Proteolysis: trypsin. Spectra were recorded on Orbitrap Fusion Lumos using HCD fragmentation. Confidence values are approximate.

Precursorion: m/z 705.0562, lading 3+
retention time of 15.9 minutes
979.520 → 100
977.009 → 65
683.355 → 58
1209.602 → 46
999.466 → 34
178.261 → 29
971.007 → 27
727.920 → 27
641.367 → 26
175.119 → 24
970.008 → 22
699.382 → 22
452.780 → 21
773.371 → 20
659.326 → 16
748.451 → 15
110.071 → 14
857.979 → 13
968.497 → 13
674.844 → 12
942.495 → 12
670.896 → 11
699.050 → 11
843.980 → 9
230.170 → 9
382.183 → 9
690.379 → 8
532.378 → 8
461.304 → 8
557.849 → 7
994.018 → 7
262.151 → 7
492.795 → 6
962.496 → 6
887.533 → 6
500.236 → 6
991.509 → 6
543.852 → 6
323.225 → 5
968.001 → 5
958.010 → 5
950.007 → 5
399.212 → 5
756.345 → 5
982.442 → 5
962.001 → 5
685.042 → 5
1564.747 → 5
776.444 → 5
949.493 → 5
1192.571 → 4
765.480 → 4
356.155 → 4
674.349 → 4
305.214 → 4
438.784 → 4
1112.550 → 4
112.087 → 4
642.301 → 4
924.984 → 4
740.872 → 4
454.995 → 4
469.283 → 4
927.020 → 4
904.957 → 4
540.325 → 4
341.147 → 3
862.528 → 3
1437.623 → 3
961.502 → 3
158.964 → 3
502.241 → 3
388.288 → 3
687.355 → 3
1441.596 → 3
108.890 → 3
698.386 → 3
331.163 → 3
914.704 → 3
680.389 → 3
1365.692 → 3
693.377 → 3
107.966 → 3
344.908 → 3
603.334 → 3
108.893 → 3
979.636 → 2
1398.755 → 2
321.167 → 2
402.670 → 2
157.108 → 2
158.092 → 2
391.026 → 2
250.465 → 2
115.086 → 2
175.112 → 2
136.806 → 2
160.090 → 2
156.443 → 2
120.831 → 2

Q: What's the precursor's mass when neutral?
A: A neutral mass of 2112.147 Da follows from (m/z − 1.00728) × 3.

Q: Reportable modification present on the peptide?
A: Yes; a TMTpro tag on K2.

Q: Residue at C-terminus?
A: Arginine, R.

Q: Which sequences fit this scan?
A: VK(tmtpro)TDRPLPENPYHSR, secure, 99%

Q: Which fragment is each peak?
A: 110.07 is H immonium, 112.09 is R-NH3 immonium, 157.11 is y1-H2O, 158.09 is y1-NH3, 175.12 is y1, 262.15 is y2, 305.21 is cleaved tag, 341.15 is PEN internal, 382.18 is y3-NH3, 399.21 is y3, 452.78 is b5^2, 492.80 is b6-NH3^2, 500.24 is y8^2, 532.38 is b2, 557.85 is b7^2, 642.30 is y5-NH3, 659.33 is y5, 670.90 is b9^2, 674.35 is y11-H2O^2, 674.84 is y11-NH3^2, 683.36 is y11^2, 699.05 is parent-H2O^3, 699.38 is parent-NH3^3, 727.92 is b10^2, 740.87 is y12^2, 748.45 is b4, 756.35 is y6-NH3, 773.37 is y6, 776.44 is b11^2, 857.98 is b12^2, 887.53 is b5-NH3, 961.50 is b14-NH3^2, 962.00 is b14-NH3^2 iso1, 962.50 is b14-NH3^2 iso2, 982.44 is y8-NH3, 999.47 is y8, 1112.55 is y9, 1192.57 is y10-NH3, 1209.60 is y10, 1365.69 is y11, 1564.75 is y13-NH3

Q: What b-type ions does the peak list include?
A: b2, b4, b5, b7, b9, b10, b11 and b12.